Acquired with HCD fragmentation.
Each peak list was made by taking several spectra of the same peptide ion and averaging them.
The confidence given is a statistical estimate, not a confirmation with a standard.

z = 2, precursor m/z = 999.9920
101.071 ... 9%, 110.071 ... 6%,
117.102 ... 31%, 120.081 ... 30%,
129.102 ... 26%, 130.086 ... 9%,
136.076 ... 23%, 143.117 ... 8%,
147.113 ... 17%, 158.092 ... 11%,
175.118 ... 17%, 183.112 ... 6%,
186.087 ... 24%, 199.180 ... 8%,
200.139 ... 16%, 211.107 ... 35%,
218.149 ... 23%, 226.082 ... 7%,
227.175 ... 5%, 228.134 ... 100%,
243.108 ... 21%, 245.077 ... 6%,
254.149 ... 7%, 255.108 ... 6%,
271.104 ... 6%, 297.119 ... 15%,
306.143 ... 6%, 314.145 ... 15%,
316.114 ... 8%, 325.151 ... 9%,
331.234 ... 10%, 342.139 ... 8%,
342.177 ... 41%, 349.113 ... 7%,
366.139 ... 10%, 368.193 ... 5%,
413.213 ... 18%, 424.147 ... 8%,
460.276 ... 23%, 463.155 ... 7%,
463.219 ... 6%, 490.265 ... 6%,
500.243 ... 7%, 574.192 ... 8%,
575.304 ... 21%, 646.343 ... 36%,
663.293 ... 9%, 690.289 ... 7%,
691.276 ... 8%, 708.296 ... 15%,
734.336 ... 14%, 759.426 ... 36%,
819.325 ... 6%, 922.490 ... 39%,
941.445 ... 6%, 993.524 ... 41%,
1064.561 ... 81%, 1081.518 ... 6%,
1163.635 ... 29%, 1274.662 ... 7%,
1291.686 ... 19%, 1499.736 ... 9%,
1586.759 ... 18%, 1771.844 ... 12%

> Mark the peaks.
147.11 = y1 +K; 218.15 = y2 +A; 331.23 = y3 +I; 460.28 = y4 +E; 575.30 = y5 +D; 646.34 = y6 +A; 759.43 = y7 +L; 922.49 = y8 +Y; 993.52 = y9 +A; 1064.56 = y10 +A; 1163.64 = y11 +V; 1291.69 = y12 +Q; 1499.74 = y13 +Y[Nitro]; 1586.76 = y14 +S; 1771.84 = y16 +NA; 228.13 = b2 +VQ; 342.18 = b3 +N; 413.21 = b4 +A; 500.24 = b5 +S; 708.30 = b6 +Y[Nitro]; 129.10 = y1-H2O; 130.09 = y1-NH3; 1274.66 = y12-NH3; 941.45 = y17-H2O²⁺; 211.11 = b2-NH3; 325.15 = b3-NH3; 690.29 = b6-H2O; 819.33 = b7-NH3; 200.14 = a2; 158.09 = int. NA-CO; 186.09 = int. NA; 243.11 = int. QN; 245.08 = int. DE; 306.14 = int. AAY; 314.15 = int. QNA; 316.11 = int. ADE; 424.15 = int. SY[Nitro]Q; 463.22 = int. YLAD; 101.07 = imm(Q); 136.08 = imm(Y)

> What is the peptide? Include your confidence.
VQNASY[Nitro]QVAAYLADEIAK [confident]

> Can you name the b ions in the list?
b2, b3, b4, b5 and b6.